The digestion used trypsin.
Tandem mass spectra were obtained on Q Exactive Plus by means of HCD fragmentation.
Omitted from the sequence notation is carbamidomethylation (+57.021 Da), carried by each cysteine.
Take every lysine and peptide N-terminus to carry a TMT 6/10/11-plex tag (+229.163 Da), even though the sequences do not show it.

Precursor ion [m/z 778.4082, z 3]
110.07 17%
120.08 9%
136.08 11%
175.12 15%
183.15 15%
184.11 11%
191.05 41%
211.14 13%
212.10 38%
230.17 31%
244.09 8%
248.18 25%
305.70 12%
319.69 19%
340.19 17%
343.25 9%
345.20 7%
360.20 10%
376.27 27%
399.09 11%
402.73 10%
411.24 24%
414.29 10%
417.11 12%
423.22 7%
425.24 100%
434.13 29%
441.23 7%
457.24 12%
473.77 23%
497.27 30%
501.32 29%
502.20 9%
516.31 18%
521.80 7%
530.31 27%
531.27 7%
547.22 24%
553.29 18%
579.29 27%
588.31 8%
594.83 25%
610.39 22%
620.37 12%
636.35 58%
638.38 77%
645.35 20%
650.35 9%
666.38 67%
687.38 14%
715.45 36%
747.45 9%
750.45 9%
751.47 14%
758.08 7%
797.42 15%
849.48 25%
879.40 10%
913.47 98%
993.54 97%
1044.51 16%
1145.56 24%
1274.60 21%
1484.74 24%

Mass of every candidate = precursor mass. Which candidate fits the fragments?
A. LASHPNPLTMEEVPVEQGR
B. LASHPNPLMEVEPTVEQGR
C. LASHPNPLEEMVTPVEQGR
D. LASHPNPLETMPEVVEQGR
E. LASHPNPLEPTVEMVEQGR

Option D.

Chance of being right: 99%
Fragment annotation: y(1) +R (175.12); y(3) +QG (360.20); y(5) +VE (588.31); y(6) +V (687.38); y(8) +PE (913.47); y(8)++ (457.24); y(9) +M (1044.51); y(10) +T (1145.56); y(11) +E (1274.60); y(13) +PL (1484.74); b(1) +L (343.25); b(2) +A (414.29); b(3) +S (501.32); b(4) +H (638.38); b(4)++ (319.69); b(6) +PN (849.48); b(6)++ (425.24); b(7)++ +P (473.77); b(8)++ +L (530.31); b(9)++ +E (594.83); b(10)++ +T (645.35); b(4)-H2O (620.37); b(8)-NH3++ (521.80); b(10)-H2O++ (636.35); a(4) (610.39); PL-CO internal (183.15); PN-CO internal (184.11); PL internal (211.14); PN internal (212.10); PLE internal (340.19); PLET internal (441.23); immonium H (110.07); cleaved tag (230.17)